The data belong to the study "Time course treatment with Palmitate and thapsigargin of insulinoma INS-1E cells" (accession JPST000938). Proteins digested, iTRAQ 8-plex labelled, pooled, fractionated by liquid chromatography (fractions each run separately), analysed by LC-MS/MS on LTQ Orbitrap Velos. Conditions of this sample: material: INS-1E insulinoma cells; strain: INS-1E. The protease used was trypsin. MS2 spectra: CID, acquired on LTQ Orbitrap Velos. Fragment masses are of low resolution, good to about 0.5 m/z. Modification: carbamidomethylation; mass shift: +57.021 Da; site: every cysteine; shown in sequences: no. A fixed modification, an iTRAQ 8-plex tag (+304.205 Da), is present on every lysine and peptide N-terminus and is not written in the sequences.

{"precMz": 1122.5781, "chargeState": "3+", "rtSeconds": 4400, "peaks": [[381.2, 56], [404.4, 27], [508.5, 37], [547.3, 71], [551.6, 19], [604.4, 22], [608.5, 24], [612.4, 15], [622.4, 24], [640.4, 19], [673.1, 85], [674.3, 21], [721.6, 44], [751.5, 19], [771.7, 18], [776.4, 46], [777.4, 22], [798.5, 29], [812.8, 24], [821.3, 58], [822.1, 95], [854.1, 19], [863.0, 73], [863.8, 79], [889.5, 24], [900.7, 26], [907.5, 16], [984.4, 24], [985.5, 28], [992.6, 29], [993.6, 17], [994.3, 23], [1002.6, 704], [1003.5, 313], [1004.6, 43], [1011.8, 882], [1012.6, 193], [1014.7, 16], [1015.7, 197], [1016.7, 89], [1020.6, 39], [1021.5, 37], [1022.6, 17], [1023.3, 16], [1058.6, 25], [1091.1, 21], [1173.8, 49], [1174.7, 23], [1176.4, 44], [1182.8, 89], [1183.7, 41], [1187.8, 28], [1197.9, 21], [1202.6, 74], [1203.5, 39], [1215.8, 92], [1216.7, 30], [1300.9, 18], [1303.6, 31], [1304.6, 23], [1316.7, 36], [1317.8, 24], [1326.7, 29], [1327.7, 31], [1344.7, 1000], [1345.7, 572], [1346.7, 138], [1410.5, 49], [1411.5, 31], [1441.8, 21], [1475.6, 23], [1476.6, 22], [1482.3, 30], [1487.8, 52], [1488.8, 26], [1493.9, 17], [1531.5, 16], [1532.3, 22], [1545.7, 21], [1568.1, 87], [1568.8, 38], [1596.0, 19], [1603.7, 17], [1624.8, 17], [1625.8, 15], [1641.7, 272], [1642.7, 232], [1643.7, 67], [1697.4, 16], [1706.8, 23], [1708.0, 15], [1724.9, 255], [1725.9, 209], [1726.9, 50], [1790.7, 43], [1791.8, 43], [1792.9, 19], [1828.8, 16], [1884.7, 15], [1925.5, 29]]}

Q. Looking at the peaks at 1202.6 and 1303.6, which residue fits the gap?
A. The gap comes to 101.0. The residue that fits is threonine (T), residue mass 101.0.

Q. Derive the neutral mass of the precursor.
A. 3364.712 Da, which is the difference m/z − 1.00728 multiplied by 3.

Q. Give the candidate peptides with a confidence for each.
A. VNRLLDSLEPPGEPGPSTSIPENDTVDGR
How sure: 0.99

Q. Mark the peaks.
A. b1 at 404.4 | b6^2 at 508.5 | y5 at 547.3 | b8^2 at 608.5 | b9^2 at 673.1 | b10^2 at 721.6 | y7 at 776.4 | y7 13C at 777.4 | b12^2 at 798.5 | y16^2 at 821.3 | b13^2 at 863.0 | b5 at 900.7 | y9-18 at 984.4 | y9-17 at 985.5 | y9 at 1002.6 | y9 13C at 1003.5 | y20^2 at 1011.8 | b6 at 1015.7 | b6 13C at 1016.7 | b20^2 at 1182.8 | y11 at 1202.6 | y11 13C at 1203.5 | b8 at 1215.8 | b8 13C at 1216.7 | y12 at 1303.6 | y12 13C at 1304.6 | b9-18 at 1326.7 | b9-17 at 1327.7 | b9 at 1344.7 | b9 13C at 1345.7 | b24^2 at 1410.5 | b10 at 1441.8 | y14 at 1487.8 | y14 13C at 1488.8 | b27^2 at 1568.1 | y16 at 1641.7 | y16 13C at 1642.7 | b13 at 1724.9 | b13 13C at 1725.9

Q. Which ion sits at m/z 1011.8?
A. It is y20^2 at m/z 1011.8: the last 20 residues (PPGEPGPSTSIPENDTVDGR), charge 2+.

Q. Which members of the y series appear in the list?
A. y5, y7, y9, y11, y12, y14, y16 and y20.